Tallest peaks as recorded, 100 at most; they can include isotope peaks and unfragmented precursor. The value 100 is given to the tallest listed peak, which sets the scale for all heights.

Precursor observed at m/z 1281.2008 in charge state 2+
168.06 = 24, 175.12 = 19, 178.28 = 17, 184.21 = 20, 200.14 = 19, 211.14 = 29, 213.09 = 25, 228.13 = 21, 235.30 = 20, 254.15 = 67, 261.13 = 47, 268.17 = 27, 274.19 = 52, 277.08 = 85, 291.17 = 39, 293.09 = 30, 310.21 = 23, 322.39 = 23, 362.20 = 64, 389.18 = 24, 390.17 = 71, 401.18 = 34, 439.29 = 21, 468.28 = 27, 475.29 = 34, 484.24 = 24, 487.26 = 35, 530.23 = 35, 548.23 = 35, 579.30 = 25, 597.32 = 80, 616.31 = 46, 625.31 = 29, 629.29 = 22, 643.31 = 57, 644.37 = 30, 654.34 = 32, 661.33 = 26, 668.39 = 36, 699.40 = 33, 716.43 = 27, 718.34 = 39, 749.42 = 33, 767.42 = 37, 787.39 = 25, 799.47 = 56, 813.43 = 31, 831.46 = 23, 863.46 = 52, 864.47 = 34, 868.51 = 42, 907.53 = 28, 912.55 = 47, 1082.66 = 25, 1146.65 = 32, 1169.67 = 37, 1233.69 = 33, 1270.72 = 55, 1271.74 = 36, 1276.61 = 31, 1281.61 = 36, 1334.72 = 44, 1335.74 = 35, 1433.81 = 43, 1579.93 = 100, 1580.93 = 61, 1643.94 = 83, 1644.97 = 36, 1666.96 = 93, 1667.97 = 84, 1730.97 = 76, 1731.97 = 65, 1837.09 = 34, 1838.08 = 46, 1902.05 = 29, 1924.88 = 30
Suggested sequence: GTLM[Oxidation]ELGISPIVTSGLIM[Oxidation]QLLAGSK (prob. 99%)
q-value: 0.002
Stretches of unproven order: G1-E5, P10-I11, G15-I17, Q19-L20, G23-K25
Annotated peaks: b3-H2O at 254.15, y3 at 291.17, internal-PIV at 310.21, y4 at 362.20, internal-LM[Oxidation]E at 390.17, b4-H2O at 401.18, y5 at 475.29, b5-H2O at 530.23, b5 at 548.23, b6-CH4SO at 597.32, b6-H2O at 643.31, b7-CH4SO at 654.34, b6 at 661.33, y7-NH3 at 699.40, y7 at 716.43, b7 at 718.34, b8-CH4SO at 767.42, b8-H2O at 813.43, y8 at 863.46, y9-CH4SO at 912.55, y11-CH4SO at 1082.66, y11 at 1146.65, y12 at 1233.69, y13 at 1334.72, y14 at 1433.81, y16-CH4SO at 1579.93, y16-CH4SO isotope at 1580.93, y16 at 1643.94, y17-CH4SO at 1666.96, y17-CH4SO isotope at 1667.97, y17 at 1730.97, y17 isotope at 1731.97

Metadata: The sample was digested using trypsin. The instrument was Orbitrap Fusion Lumos.